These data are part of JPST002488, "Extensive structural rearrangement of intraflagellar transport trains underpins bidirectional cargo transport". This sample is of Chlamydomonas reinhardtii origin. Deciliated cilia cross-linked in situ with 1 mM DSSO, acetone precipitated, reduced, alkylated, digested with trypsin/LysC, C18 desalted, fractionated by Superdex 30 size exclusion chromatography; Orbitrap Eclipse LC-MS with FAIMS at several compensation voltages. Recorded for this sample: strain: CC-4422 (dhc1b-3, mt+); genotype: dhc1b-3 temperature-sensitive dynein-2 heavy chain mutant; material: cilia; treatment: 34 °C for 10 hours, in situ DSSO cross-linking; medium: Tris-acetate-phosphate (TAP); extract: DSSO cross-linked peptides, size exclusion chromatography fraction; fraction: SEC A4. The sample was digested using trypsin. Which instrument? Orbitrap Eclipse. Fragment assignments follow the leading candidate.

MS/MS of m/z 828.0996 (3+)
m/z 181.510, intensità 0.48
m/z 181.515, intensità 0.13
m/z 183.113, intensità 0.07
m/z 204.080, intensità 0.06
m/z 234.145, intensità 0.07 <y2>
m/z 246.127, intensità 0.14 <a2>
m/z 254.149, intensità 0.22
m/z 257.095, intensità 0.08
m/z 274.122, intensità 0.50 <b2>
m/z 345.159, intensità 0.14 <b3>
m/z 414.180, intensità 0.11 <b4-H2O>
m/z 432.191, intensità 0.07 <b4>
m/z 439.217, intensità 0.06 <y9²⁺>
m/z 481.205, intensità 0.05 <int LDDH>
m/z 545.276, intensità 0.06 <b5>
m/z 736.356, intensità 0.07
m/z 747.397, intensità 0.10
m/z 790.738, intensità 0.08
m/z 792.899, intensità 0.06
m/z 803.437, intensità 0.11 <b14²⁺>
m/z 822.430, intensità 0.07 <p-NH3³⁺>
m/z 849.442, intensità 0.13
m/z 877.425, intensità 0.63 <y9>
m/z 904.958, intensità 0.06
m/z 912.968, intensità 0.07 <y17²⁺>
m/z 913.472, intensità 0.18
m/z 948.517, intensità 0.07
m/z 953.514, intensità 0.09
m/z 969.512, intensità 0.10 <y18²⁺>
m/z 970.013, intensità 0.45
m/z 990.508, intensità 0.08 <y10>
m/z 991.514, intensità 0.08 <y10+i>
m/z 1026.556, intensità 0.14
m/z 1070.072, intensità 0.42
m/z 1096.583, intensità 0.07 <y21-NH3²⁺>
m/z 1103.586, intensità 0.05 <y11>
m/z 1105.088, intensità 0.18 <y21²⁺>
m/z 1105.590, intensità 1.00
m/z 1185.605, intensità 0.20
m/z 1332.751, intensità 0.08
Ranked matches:
1. IC(cam)ASILQLLDDHLIPTASTGESK, high
Formula: C107H180N28O37S; Monoisotopic mass: 2481.2785 Da; Explained intensity: 39%; Protein match: 14-3-3-like protein (P52908); Position in protein: 99-121; Residues whose order the peaks leave open: I1-C2, Q7-H12, P15-E21, S22-K23